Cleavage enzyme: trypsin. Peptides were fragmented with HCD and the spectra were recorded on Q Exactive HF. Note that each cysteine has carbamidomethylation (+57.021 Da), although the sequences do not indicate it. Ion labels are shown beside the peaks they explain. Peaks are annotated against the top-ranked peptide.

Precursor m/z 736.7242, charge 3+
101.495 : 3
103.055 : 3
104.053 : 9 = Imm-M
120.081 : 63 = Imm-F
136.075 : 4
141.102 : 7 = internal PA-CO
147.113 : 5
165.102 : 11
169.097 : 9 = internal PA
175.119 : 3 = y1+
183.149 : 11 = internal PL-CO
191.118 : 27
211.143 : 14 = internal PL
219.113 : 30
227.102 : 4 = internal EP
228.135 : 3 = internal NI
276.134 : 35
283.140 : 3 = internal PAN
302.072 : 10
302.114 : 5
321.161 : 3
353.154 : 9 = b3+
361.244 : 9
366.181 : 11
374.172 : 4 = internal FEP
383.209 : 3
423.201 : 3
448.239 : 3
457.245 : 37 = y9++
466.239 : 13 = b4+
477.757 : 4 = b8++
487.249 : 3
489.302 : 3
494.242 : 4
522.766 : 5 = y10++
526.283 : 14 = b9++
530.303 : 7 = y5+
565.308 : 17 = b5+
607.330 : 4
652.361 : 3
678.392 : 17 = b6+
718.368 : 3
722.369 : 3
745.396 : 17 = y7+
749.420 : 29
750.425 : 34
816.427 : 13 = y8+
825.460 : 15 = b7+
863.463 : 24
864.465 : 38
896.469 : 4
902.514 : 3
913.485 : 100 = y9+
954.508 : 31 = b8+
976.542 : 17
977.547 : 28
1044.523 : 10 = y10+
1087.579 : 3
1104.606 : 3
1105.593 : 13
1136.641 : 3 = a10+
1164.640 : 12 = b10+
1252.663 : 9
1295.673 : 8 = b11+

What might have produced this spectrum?
- TNHIVLFEPLMPANTGNIAR: secure

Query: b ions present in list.
b3, b4, b5, b6, b7, b8, b9, b10 and b11.

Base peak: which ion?
The ion at m/z 913.485 is y9+, corresponding to the last 9 residues (PANTGNIAR), charge 1+.

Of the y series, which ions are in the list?
y1, y5, y7, y8, y9 and y10.